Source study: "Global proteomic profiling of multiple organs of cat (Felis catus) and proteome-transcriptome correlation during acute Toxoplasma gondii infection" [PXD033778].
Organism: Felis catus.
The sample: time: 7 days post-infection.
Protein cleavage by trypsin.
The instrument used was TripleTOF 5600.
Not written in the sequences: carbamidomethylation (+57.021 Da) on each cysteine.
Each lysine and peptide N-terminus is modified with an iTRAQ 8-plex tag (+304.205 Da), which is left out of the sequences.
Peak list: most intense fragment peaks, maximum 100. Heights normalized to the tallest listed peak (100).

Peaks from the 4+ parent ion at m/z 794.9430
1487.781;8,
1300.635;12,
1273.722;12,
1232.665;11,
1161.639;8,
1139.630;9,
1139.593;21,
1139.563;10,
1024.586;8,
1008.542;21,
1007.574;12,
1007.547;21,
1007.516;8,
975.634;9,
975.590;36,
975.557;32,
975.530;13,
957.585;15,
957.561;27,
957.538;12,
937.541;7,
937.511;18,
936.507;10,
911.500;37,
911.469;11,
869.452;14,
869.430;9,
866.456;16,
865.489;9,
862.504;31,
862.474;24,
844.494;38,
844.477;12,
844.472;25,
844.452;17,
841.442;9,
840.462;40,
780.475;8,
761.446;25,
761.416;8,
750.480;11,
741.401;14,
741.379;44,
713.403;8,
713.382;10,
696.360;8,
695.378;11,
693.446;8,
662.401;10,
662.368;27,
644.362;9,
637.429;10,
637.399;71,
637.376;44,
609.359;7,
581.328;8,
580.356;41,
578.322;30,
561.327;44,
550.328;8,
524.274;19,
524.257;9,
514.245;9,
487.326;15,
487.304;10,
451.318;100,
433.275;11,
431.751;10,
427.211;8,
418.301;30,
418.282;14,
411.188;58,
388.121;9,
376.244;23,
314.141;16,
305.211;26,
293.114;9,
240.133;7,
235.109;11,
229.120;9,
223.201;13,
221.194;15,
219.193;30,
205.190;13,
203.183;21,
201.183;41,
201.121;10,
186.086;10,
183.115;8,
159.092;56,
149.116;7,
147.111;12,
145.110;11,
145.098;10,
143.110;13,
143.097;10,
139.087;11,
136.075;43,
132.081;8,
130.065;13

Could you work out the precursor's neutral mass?
3175.743 Da, calculated as (m/z − 1.00728) × 4.

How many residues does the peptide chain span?
25 residues in total.

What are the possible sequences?
AGQTVTIWAANAGVTASPPTDLIWK (prob. 99%)

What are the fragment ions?
ion	m/z
y(1)	451.318
y(2)	637.399
int(PPTD)	411.188
W immonium	159.092
b(3)	561.327
y(8)²⁺	637.376
b(7)	975.590
b(6)	862.504
b(4)	662.368
b(7)-H2O	957.561
intact tag	305.211
b(5)	761.446
b(1)	376.244
y(17)²⁺	1008.542
int(PPTDL)	524.274
y(15)²⁺	937.511
b(6)-H2O	844.477
y(8)	1273.722
y(3)	750.480
b(2)	433.275
b(4)-H2O	644.362
b(8)	1161.639

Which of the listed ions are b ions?
b1, b2, b3, b4, b5, b6, b7 and b8.

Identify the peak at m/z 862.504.
Assignment for m/z 862.504: b(6), i.e. the first 6 residues (AGQTVT), charge 1+.

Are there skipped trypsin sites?
Zero missed sites.